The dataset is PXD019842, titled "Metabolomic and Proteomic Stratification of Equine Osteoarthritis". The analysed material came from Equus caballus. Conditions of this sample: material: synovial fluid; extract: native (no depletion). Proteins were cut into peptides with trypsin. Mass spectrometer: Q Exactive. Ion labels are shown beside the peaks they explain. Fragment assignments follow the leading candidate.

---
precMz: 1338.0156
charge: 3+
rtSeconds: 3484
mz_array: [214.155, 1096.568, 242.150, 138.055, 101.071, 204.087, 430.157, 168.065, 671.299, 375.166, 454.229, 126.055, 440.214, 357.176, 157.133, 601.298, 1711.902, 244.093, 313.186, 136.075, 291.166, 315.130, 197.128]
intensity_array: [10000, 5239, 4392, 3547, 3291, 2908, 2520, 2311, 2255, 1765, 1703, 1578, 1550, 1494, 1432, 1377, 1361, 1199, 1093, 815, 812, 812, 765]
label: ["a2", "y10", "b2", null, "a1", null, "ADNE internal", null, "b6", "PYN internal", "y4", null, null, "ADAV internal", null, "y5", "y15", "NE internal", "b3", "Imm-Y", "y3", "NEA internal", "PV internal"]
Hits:
* [+57.0215]-AIADNEADAVTLDAGLVFEAGLSPYNLKPVVAEFYGSK (confidence 40%)
Neutral mass: 4011.025 Da